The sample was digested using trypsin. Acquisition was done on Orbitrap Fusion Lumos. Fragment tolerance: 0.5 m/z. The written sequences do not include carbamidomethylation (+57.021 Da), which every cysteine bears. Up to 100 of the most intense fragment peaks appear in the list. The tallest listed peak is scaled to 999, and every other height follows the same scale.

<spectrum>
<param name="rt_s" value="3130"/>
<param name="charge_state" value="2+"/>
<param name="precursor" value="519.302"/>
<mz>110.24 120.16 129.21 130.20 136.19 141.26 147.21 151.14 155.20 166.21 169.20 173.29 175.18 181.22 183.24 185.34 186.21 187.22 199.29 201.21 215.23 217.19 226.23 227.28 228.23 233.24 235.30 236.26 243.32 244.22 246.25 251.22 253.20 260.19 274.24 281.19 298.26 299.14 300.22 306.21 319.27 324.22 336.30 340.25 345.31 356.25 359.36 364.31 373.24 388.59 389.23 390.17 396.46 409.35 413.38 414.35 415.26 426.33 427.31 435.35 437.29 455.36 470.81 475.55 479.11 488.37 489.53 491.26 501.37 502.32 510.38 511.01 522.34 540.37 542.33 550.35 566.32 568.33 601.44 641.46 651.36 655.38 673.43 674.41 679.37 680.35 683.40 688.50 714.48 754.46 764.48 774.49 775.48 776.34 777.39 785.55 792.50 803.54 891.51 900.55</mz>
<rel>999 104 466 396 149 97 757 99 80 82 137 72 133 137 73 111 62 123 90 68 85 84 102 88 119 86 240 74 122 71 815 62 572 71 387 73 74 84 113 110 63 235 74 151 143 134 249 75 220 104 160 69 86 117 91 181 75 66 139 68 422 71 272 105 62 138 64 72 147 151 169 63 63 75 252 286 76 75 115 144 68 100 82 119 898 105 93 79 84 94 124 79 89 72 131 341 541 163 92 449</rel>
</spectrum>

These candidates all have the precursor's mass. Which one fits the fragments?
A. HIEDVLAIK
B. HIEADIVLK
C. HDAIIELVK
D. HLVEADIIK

HDAIIELVK, option C. Matched b and y ion counts: 6 for A, 12 for B, 18 for C and 12 for D.

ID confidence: 99%
Labelled peaks: 147.21: y1, 246.25: y2, 359.36: y3, 488.37: y4, 601.44: y5, 714.48: y6, 785.55: y7, 900.55: y8, 253.20: b2, 324.22: b3, 437.29: b4, 550.35: b5, 679.37: b6, 792.50: b7, 891.51: b8, 129.21: y1-H2O, 228.23: y2-H2O, 306.21: b3-H2O, 774.49: b7-H2O, 522.34: a5, 510.38: p-H2O++, 680.35: b6 M+1